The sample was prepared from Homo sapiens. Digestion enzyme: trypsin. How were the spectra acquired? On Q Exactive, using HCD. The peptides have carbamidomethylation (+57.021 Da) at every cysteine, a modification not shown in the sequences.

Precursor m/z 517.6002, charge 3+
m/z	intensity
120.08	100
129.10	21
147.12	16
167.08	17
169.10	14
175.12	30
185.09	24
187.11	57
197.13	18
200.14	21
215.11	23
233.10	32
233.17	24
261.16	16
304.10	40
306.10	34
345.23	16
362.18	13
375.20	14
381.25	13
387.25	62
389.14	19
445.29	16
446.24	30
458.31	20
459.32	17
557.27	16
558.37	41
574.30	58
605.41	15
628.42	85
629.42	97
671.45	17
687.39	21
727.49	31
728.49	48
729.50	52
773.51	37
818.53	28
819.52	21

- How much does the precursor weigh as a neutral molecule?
  1549.779 Da, calculated as (m/z − 1.00728) × 3.

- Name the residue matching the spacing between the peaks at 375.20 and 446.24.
  A residue mass of 71.04, that of alanine (A), matches the observed gap of 71.04.

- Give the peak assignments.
  y1 (175.12) | y3 (375.20) | y4 (446.24) | y5 (574.30) | y6 (687.39) | b3 (389.14) | y4-NH3²⁺ (215.11) | y5-NH3 (557.27) | a2 (233.10) | F immonium (120.08)

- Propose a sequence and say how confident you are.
  MEQISQFLQAAER (99%)

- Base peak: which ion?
  m/z 120.08 corresponds to F immonium, i.e. the immonium ion of phenylalanine.